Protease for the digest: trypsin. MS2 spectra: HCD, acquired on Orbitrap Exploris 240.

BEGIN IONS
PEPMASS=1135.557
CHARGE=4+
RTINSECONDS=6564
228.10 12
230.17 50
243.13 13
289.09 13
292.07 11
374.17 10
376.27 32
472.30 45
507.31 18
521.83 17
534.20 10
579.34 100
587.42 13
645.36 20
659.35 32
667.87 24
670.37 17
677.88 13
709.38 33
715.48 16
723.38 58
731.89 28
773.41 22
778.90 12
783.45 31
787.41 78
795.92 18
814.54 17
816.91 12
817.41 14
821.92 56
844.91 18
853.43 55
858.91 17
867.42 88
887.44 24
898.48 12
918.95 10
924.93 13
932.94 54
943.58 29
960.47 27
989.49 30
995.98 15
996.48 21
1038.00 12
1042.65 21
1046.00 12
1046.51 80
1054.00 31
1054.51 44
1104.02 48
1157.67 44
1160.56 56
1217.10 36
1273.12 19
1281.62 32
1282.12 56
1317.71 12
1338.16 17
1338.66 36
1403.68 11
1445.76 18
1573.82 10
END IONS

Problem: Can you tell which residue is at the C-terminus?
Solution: K (lysine).

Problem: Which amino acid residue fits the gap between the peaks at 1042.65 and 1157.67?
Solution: For a gap of 115.02, the match is aspartate (D), with residue mass 115.03.

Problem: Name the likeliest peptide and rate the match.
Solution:
  (+229.16)-K(+229.16)QVEVDC(+57.02)QQC(+57.02)MLEILDTAGTEQFTAMRDLYMK(+229.16) 99%

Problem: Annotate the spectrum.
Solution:
376.27,y1
507.31,y2
670.37,y3
783.45,y4
898.48,y5
816.91,y11^2
960.47,y14^2
995.98,y15^2
1046.51,y16^2
1104.02,y17^2
1160.56,y18^2
1217.10,y19^2
1281.62,y20^2
1338.16,y21^2
1403.68,y22^2
587.42,b1
715.48,b2
814.54,b3
943.58,b4
472.30,b4^2
1042.65,b5
521.83,b5^2
1157.67,b6
579.34,b6^2
1317.71,b7
659.35,b7^2
1445.76,b8
723.38,b8^2
1573.82,b9
787.41,b9^2
867.42,b10^2
932.94,b11^2
989.49,b12^2
1054.00,b13^2
1038.00,y16-NH3^2
1273.12,y20-NH3^2
778.90,b9-NH3^2
858.91,b10-NH3^2
243.13,internal-LE
289.09,internal-C(+57.02)Q
292.07,internal-C(+57.02)M
374.17,internal-MLE
534.20,internal-C(+57.02)MLE
230.17,intact tag
817.41,y11^2 iso1
996.48,y15^2 iso1
1054.51,b13^2 iso1
1282.12,y20^2 iso1
1338.66,y21^2 iso1

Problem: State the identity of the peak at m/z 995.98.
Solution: mz=995.98; ion=y15^2; description=the last 15 residues (AGTEQFTAMRDLYMK), charge 2+